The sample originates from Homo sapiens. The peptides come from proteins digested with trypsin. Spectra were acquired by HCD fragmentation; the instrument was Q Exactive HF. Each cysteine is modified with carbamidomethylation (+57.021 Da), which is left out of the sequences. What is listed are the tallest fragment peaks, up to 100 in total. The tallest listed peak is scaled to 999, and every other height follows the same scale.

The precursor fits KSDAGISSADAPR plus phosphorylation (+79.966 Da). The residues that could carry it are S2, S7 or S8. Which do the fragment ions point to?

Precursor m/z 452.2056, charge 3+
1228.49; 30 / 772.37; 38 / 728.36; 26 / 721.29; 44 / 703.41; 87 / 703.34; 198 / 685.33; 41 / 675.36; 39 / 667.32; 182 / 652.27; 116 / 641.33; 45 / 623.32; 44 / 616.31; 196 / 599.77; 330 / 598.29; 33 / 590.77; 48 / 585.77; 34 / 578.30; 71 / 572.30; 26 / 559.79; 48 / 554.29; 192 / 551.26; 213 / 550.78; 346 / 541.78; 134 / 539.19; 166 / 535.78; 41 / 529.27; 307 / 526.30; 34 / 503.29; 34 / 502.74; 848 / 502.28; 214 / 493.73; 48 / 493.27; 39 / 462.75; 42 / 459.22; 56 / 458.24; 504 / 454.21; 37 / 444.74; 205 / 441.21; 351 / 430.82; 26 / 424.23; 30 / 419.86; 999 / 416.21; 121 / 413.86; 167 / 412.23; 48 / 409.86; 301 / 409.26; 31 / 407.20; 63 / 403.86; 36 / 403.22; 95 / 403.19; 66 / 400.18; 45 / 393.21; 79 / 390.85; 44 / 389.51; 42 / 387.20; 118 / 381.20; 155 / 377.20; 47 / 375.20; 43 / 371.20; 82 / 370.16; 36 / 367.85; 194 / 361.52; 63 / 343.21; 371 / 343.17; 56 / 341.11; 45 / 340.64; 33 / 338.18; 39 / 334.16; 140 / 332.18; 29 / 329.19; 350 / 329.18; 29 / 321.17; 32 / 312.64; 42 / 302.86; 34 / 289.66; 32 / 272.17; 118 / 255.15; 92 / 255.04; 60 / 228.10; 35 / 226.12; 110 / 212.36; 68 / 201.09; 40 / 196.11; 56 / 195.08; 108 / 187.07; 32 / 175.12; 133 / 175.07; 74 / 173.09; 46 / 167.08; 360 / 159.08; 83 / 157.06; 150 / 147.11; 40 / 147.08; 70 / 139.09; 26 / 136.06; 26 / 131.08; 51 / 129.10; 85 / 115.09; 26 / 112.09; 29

Result: site S2, KS[Phospho]DAGISSADAPR. When tested against b5 at 539.19, b6 at 652.27 and y7 at 703.34, the placement at S2 holds and the placement at S7 does not. The ions b5 at 539.19, y6 at 616.31 and y7 at 703.34 fit S2 and not S8.

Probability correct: 0.99
Interpreted peaks: 175.12 y1, 272.17 y2, 343.21 y3, 458.24 y4, 529.27 y5, 616.31 y6, 703.34 y7, 539.19 b5, 652.27 b6, 370.16 b7++, 255.15 y2-NH3, 598.29 y6-H2O, 685.33 y7-H2O, 343.17 y7-H2O++, 441.21 b5-H3PO4, 554.29 b6-H3PO4, 641.33 b7-H3PO4, 721.29 b7-H2O, 321.17 b7-H3PO4++, 728.36 b8-H3PO4, 329.18 internal AGIS, 112.09 Imm-R-NH3